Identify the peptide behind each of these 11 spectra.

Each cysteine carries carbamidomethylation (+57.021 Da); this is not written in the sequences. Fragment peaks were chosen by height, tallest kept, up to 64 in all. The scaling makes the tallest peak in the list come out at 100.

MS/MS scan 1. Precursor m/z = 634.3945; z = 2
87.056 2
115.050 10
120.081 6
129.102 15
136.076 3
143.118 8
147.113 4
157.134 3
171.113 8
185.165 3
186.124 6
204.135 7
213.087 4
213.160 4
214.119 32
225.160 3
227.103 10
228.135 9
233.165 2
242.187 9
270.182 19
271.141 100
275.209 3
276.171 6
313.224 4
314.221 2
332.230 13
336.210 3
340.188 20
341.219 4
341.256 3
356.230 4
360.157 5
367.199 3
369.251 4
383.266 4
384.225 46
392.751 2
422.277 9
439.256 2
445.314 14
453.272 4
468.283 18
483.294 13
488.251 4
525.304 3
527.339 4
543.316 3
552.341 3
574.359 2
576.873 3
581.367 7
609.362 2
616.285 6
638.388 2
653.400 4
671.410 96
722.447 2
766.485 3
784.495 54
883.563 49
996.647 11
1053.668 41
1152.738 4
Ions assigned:
mz,ion
147.11,y1 +K
204.14,y2 +G
332.23,y3 +K
445.31,y4 +L
574.36,y5 +E
671.41,y6 +P
336.21,y6 2+
784.50,y7 +L
392.75,y7 2+
883.56,y8 +V
996.65,y9 +L
1053.67,y10 +G
527.34,y10 2+
1152.74,y11 +V
576.87,y11 2+
129.10,y1-H2O
186.12,y2-H2O
314.22,y3-H2O
653.40,y6-H2O
766.49,y7-H2O
143.12,int GL-CO
171.11,int GL
185.17,int LV-CO
213.16,int LV
227.10,int PE
242.19,int LK
270.18,int VGL
340.19,int LPE
369.25,int VGLV
383.27,int GLVL
439.26,int VLPE
453.27,int LPEL
468.28,int PELK
525.30,int PELKG
Leading candidate: (+42.01)-AVGLVLPELKGK at M+2
Chance of being right: 90%
Close rivals: nothing close
Matched intensity: 60%; Cleavages seen: 11 of 11

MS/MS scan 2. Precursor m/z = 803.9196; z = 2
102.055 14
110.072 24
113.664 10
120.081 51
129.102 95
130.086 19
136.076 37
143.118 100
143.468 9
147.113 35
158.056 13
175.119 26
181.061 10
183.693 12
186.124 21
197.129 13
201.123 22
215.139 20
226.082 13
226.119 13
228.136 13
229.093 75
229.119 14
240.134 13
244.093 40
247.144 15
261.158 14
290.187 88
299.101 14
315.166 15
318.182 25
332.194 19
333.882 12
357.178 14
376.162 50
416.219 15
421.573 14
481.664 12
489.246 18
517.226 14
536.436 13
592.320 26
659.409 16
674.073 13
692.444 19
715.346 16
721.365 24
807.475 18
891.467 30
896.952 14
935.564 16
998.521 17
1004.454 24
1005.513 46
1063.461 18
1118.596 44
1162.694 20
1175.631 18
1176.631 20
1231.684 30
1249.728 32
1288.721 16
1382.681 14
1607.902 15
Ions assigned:
mz,ion
175.12,y1 +R
592.32,y5
721.37,y6 +E
891.47,y8 +GI
1005.51,y9 +N
1118.60,y10 +L
1231.68,y11 +I
332.19,int AFI
357.18,int GIEG
102.06,imm. E
120.08,imm. F
Leading candidate: (+42.01)-N(+0.98)AFILNGIEGFNVR
Chance of being right: 99%
Close rivals: nothing close
Matched intensity: 21%; Cleavages seen: 7 of 13

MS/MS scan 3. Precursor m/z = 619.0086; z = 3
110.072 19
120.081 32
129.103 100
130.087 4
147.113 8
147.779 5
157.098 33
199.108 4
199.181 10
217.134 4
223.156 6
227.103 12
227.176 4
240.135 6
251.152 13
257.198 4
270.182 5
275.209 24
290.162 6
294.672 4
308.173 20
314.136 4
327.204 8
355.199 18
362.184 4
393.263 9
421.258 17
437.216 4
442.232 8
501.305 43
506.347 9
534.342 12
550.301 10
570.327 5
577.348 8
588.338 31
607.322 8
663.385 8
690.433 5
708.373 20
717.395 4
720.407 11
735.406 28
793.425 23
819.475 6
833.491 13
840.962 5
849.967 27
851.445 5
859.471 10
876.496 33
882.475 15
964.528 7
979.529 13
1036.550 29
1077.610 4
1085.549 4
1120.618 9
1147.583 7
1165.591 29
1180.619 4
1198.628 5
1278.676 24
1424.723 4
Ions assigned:
mz,ion
147.11,y1 +K
275.21,y2 +K
501.31,y4 +PE
588.34,y5 +S
294.67,y5 2+
735.41,y6 +F
882.48,y7 +F
979.53,y8 +P
1036.55,y9 +G
1165.59,y10 +E
1278.68,y11 +L
708.37,y12 2+ +H
793.43,y14 2+ +GL
849.97,y15 2+ +L
129.10,y1-H2O
130.09,y1-NH3
257.20,y2-H2O
570.33,y5-H2O
717.40,y6-H2O
1147.58,y10-H2O
840.96,y15-H2O 2+
199.11,int PE-CO
223.16,int LH-CO
227.10,int PE
251.15,int LH
308.17,int GLH
314.14,int SPE
355.20,int PEK
421.26,int LGLH
437.22,int HLEG
442.23,int SPEK
110.07,imm. H
120.08,imm. F
Leading candidate: (+42.01)-ILGLHLEGPFFSPEKK at M+1
Chance of being right: 99%
Close rivals: nothing close
Matched intensity: 69%; Cleavages seen: 13 of 15

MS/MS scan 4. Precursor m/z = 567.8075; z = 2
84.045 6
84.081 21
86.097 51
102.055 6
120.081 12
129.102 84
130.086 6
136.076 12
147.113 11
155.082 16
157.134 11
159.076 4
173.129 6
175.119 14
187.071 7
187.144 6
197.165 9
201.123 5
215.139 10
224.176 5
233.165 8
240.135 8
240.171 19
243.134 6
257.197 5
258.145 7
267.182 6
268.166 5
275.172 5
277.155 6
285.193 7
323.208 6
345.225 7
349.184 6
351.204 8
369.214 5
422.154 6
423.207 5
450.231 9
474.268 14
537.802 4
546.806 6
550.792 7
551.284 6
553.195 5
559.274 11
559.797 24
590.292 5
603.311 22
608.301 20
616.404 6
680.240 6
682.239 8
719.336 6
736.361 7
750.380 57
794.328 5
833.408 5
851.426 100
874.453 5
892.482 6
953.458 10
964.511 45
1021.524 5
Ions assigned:
mz,ion
175.12,y1 +R
345.23,y3 +AV
474.27,y4 +E
603.31,y5 +E
750.38,y6 +F
851.43,y7 +T
964.51,y8 +I
258.15,b4-NH3 2+
187.14,int IT-CO
215.14,int IT
84.05,imm. E-H2O
84.08,imm. K-NH3
86.10,imm. L/I
102.06,imm. E
120.08,imm. F
Leading candidate: (+42.01)-KITFEEAVR
Chance of being right: 90%
Close rivals: nothing close
Matched intensity: 45%; Cleavages seen: 7 of 8

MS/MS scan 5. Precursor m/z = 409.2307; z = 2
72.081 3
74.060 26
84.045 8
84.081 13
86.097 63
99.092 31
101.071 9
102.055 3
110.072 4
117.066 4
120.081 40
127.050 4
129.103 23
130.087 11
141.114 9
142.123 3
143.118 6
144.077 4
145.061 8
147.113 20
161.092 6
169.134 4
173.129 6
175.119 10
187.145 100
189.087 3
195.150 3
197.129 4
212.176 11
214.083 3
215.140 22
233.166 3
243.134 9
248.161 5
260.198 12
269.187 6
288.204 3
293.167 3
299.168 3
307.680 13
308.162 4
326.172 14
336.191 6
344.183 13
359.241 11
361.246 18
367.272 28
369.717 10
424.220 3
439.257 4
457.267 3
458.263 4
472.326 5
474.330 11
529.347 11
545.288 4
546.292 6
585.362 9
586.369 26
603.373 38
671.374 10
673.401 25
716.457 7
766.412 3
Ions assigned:
mz,ion
175.12,y1 +R
288.20,y2 +L
359.24,y3 +A
472.33,y4 +L
529.35,y5 +G
586.37,y6 +G
673.40,y7 +S
74.06,imm. T
86.10,imm. L/I
Leading candidate: (+42.01)-TSGGLALR at M+1
Chance of being right: 90%
Close rivals: nothing close
Matched intensity: 23%; Cleavages seen: 7 of 7

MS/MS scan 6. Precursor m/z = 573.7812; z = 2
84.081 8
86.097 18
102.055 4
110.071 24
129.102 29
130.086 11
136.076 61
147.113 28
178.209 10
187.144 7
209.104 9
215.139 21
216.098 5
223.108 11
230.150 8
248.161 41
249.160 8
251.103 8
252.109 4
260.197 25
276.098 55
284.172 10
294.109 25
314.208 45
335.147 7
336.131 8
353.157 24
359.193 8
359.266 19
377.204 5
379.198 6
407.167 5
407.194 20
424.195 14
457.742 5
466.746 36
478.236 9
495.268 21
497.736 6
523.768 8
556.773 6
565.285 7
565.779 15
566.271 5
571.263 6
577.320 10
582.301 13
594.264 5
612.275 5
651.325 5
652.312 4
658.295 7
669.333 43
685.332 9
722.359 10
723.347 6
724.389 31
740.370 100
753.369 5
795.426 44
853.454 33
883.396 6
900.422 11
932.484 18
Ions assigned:
mz,ion
147.11,y1 +K
284.17,y2 +H
495.27,y4 +PN
582.30,y5 +S
669.33,y6 +S
740.37,y7 +A
853.45,y8 +I
129.10,y1-H2O
130.09,y1-NH3
651.33,y6-H2O
652.31,y6-NH3
722.36,y7-H2O
723.35,y7-NH3
102.06,a1
359.19,int IASS
84.08,imm. K-NH3
86.10,imm. L/I
110.07,imm. H
136.08,imm. Y
Leading candidate: (+42.01)-SYIASSPNHK at M+1
Chance of being right: 90%
Close rivals: nothing close
Matched intensity: 40%; Cleavages seen: 7 of 9

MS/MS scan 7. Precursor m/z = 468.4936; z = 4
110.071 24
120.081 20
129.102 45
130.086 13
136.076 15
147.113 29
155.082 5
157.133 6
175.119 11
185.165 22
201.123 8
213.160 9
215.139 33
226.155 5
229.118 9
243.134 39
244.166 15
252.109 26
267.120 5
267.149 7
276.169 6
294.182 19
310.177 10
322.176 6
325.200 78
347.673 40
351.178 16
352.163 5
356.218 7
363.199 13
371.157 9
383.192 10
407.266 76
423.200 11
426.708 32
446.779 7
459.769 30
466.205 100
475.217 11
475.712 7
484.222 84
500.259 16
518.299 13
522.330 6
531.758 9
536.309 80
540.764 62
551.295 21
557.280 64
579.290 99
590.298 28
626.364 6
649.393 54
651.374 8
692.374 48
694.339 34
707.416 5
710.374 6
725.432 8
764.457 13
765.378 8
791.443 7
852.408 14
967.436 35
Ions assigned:
mz,ion
175.12,y1 +R
276.17,y2 +T
363.20,y3 +S
500.26,y4 +H
557.28,y5 +G
694.34,y6 +H
347.67,y6 2+
765.38,y7 +A
383.19,y7 2+
852.41,y8 +S
426.71,y8 2+
967.44,y9 +D
484.22,y9 2+
540.76,y10 2+ +I
590.30,y11 2+ +V
475.22,y9-H2O 2+
475.71,y9-NH3 2+
531.76,y10-H2O 2+
352.16,int HVD
110.07,imm. H
Leading candidate: (+42.01)-AHVDILVIDSAHGHSTR at M+1
Chance of being right: 99%
Close rivals: nothing close
Matched intensity: 33%; Cleavages seen: 11 of 16

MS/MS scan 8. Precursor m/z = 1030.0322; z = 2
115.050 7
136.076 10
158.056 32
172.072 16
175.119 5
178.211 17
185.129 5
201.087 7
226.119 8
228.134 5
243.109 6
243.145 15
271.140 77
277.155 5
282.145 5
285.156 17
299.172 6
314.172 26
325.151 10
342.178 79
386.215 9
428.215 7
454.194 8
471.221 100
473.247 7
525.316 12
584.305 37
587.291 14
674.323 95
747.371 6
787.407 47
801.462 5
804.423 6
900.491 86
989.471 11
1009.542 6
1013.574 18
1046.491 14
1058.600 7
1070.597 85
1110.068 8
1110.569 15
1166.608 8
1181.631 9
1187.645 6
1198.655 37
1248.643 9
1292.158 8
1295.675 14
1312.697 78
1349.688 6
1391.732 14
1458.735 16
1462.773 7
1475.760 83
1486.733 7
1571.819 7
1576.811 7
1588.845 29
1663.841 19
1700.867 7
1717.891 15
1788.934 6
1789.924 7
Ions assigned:
mz,ion
175.12,y1 +R
386.22,y4 +GGP
473.25,y5 +S
587.29,y6 +N
674.32,y7 +S
787.41,y8 +I
900.49,y9 +L
1013.57,y10 +I
1070.60,y11 +G
1198.66,y12 +Q
1312.70,y13 +N
1475.76,y14 +Y
1588.85,y15 +L
1717.89,y16 +E
1788.93,y17 +A
1046.49,b9
1181.63,y12-NH3
1295.68,y13-NH3
1458.74,y14-NH3
1571.82,y15-NH3
1700.87,y16-NH3
314.17,a3
115.05,int GG
185.13,int IA
201.09,int AE
243.11,int NQ
277.16,int LY
299.17,int QGI
136.08,imm. Y
1789.92,y17 iso1
Leading candidate: (+42.01)-N(+0.98)IAELYNQGILISNSGGPR
Chance of being right: 99%
Close rivals: nothing close
Matched intensity: 56%; Cleavages seen: 15 of 18

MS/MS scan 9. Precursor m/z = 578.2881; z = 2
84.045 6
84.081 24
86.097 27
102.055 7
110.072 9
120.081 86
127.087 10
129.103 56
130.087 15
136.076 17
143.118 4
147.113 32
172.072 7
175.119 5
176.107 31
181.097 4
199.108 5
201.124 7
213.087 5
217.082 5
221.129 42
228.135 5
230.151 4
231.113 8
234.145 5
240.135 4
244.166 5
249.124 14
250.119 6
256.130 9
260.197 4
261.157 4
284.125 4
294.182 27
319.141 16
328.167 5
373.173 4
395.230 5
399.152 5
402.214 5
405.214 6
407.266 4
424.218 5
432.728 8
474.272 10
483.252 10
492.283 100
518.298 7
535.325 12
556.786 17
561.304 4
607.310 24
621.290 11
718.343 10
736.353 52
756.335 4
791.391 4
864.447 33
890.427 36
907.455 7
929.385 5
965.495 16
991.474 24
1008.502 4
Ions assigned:
mz,ion
147.11,y1 +K
294.18,y2 +F
395.23,y3 +T
492.28,y4 +P
607.31,y5 +D
736.35,y6 +E
864.45,y7 +K
432.73,y7 2+
965.50,y8 +T
483.25,y8 2+
129.10,y1-H2O
130.09,y1-NH3
474.27,y4-H2O
718.34,y6-H2O
424.22,y7-NH3 2+
181.10,int PT-H2O
199.11,int PT
213.09,int DP
221.13,int TF-CO
230.15,int TK
231.11,int TF-H2O
249.12,int TF
373.17,int KED
84.05,imm. E-H2O
84.08,imm. K-NH3
102.06,imm. E
120.08,imm. F
Leading candidate: (+42.01)-FTKEDPTFK at M+1
Chance of being right: 90%
Close rivals: nothing close
Matched intensity: 64%; Cleavages seen: 8 of 8

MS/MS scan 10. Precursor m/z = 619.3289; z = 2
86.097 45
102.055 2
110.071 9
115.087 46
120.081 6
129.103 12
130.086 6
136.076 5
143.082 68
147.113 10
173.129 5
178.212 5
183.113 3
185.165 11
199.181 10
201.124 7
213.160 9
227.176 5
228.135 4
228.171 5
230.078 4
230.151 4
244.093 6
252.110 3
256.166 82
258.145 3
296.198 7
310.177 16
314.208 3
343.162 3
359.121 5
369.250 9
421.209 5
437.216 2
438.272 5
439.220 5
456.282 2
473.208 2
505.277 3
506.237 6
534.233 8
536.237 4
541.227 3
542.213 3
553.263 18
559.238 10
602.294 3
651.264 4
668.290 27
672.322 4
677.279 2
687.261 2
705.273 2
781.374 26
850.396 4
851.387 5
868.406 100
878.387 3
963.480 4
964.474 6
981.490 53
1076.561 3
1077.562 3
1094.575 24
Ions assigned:
mz,ion
147.11,y1 +K
310.18,y2 +Y
439.22,y3 +E
553.26,y4 +N
668.29,y5 +D
781.37,y6 +L
868.41,y7 +S
981.49,y8 +L
1094.58,y9 +L
129.10,y1-H2O
130.09,y1-NH3
421.21,y3-H2O
536.24,y4-NH3
651.26,y5-NH3
850.40,y7-H2O
851.39,y7-NH3
963.48,y8-H2O
1076.56,y9-H2O
227.18,a2
173.13,int LS-CO
183.11,int LS-H2O
201.12,int LS
230.08,int DN
244.09,int NE
296.20,int LLS-H2O
314.21,int LLS
343.16,int LDN
359.12,int DNE
86.10,imm. L/I
102.06,imm. E
136.08,imm. Y
964.47,y8-H2O iso1
1077.56,y9-H2O iso1
Leading candidate: (+42.01)-VLLSLDNEYK at M+2
Chance of being right: 90%
Close rivals: nothing close
Matched intensity: 56%; Cleavages seen: 9 of 9

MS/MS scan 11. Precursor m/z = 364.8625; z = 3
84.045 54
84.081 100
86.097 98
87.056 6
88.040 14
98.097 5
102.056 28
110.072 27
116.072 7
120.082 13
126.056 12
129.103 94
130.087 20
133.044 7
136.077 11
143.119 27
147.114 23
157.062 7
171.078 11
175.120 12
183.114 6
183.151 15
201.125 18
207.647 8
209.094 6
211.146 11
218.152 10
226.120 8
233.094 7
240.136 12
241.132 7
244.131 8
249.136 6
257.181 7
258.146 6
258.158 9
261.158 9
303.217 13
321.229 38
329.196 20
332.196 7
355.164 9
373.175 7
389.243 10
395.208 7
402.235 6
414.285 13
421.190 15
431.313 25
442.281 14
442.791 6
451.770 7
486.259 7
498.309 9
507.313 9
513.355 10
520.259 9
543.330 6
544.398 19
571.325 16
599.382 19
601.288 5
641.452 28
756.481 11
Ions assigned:
mz,ion
147.11,y1 +K
261.16,y2 +N
421.19,y3 +C
520.26,y4 +V
258.16,b2 +TR
329.20,b3 +A
442.28,b4 +L
571.33,b5 +E
129.10,y1-H2O
130.09,y1-NH3
244.13,y2-NH3
486.26,y8-H2O 2+
241.13,b2-NH3
414.29,a4
543.33,a5
84.05,imm. E-H2O
84.08,imm. K-NH3
86.10,imm. L/I
87.06,imm. N
102.06,imm. E
133.04,imm. C(cam)
Leading candidate: TRALEVCNK at M+2
Chance of being right: 99%
Close rivals: nothing close
Matched intensity: 52%; Cleavages seen: 7 of 8

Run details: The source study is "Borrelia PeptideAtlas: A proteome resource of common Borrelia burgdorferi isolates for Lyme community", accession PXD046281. Sample source (organism): Borreliella burgdorferi. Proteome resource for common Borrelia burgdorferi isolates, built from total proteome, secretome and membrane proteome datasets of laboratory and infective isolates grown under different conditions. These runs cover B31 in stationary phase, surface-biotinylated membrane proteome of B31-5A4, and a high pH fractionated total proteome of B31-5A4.